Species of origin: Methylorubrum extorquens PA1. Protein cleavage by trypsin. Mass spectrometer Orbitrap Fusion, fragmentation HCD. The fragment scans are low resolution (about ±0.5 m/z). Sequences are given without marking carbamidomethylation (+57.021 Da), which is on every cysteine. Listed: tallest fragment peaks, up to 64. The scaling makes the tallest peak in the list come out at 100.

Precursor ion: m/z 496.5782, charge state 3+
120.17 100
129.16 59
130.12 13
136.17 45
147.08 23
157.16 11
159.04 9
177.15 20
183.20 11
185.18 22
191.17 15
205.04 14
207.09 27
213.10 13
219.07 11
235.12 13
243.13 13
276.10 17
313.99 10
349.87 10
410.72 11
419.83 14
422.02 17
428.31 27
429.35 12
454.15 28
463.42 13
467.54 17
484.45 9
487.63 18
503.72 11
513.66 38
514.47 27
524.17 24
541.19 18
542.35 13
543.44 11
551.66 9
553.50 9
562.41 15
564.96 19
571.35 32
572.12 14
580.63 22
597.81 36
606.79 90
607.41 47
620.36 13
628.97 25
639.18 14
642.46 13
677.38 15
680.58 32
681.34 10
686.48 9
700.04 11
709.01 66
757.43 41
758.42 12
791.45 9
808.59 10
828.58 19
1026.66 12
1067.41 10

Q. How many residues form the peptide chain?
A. The peptide has 13 residues.

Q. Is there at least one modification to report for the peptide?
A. None.

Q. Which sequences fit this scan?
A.
1. AGFADSMEKEFKK: 0.99

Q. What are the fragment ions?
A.
120.17 → imm F
129.16 → b2
147.08 → y1
454.15 → y11^3+
513.66 → y8^2+
571.35 → y9^2+
606.79 → y10^2+
680.58 → y11^2+
709.01 → y12^2+
808.59 → y6
1026.66 → y8

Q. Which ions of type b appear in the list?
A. b2.

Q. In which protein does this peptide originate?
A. Aconitate hydratase (Mchl_2862, B7KPW5), residues 394 to 406.

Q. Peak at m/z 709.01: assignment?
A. m/z 709.01 is labelled y12^2+, which refers to the last 12 residues (GFADSMEKEFKK), charge 2+.